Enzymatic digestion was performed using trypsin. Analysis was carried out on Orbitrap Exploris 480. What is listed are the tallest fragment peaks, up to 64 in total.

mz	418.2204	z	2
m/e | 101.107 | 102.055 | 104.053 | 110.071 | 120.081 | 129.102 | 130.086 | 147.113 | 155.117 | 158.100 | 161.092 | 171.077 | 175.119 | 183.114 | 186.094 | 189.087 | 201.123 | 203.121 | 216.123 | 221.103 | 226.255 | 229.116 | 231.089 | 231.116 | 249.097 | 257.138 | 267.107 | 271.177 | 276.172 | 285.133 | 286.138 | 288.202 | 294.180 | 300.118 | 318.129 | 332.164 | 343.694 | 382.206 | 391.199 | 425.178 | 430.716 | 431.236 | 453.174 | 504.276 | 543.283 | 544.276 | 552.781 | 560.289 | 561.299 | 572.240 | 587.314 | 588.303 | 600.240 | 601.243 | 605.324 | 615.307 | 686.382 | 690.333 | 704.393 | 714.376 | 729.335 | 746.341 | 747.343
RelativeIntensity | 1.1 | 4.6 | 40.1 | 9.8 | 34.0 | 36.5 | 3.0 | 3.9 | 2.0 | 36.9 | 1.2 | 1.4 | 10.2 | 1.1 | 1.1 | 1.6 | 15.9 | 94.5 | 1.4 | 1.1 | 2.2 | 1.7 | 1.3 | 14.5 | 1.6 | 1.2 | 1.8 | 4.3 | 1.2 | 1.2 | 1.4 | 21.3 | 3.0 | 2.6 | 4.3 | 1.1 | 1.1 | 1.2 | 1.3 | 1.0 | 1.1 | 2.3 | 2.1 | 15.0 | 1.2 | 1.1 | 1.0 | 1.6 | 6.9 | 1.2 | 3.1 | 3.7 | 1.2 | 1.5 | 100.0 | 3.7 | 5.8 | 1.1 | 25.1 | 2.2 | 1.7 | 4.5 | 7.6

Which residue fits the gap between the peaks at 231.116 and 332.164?
Difference 101.048, in line with threonine (T) (residue mass 101.048).

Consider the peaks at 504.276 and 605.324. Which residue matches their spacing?
The match is threonine (T): gap 101.048, residue mass 101.048.

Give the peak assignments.
175.12 [y(1)] | 288.20 [y(2)] | 504.28 [y(4)] | 605.32 [y(5)] | 704.39 [y(6)] | 231.12 [b(2)] | 332.16 [b(3)] | 271.18 [y(2)-NH3] | 587.31 [y(5)-H2O] | 588.30 [y(5)-NH3] | 686.38 [y(6)-H2O] | 343.69 [y(6)-H2O^2] | 203.12 [a(2)] | 161.09 [internal TS-CO] | 171.08 [internal TS-H2O] | 183.11 [internal VT-H2O] | 189.09 [internal TS] | 201.12 [internal VT] | 300.12 [internal TSE-H2O] | 318.13 [internal TSE] | 102.06 [Imm-E] | 104.05 [Imm-M]

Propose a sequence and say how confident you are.
MVTSELR
Confidence: 0.98
Could also be: n/a

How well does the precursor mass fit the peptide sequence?
The calculated m/z is 418.2207, so the error is -0.8 ppm.

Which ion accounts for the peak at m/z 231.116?
m/z: 231.116 | Ion: b(2) | Description: the first 2 residues (MV), charge 1+

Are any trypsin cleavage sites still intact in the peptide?
No missed cleavages.

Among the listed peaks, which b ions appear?
b2 and b3.